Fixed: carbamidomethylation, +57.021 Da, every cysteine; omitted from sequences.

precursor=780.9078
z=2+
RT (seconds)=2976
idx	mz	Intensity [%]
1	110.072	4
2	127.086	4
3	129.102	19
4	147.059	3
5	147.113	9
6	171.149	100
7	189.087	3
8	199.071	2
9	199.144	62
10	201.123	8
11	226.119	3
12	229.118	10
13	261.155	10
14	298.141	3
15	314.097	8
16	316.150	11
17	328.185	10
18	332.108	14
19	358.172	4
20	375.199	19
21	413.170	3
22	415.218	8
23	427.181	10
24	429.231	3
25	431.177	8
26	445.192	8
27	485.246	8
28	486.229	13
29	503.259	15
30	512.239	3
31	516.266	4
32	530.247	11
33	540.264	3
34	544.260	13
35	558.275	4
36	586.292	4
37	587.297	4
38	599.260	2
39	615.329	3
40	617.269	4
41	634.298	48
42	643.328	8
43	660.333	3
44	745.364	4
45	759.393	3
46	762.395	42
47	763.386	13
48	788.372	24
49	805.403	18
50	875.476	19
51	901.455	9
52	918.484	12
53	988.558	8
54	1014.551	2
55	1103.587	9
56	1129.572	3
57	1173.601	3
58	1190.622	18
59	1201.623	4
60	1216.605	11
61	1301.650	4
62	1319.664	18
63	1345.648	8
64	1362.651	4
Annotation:
- y1, 147.113
- y2, 261.155
- y3, 375.199
- y4, 503.259
- y5, 634.298
- y6, 805.403
- y7, 918.484
- y11, 1362.651
- b2, 199.144
- b3, 328.185
- b4, 415.218
- b5, 530.247
- b6, 643.328
- y1-H2O, 129.102
- y3-NH3, 358.172
- y4-H2O, 485.246
- y4-NH3, 486.229
- y5-NH3, 617.269
- y6-NH3, 788.372
- y7-NH3, 901.455
- y8-NH3, 1014.551
- y9-NH3, 1129.572
- y10-NH3, 1216.605
- y11-NH3, 1345.648
- b5-H2O, 512.239
- a2, 171.149
- internal VE-CO, 201.123
- internal VE, 229.118
- internal VES-H2O, 298.141
- internal ESD-H2O, 314.097
- internal VES, 316.150
- internal ESD, 332.108
- internal SDLI, 429.231
- internal VESD, 431.177
- internal ESDL, 445.192
Sequences that fit:
- VVESDLIK(carb)MQNNK [90%]
Modifications: carbamylation on K8; Neutral mass: 1559.801 Da

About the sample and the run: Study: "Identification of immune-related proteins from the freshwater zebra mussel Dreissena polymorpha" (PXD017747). Material from Dreissena polymorpha was analysed. Digest: trypsin. Run on Q Exactive HF.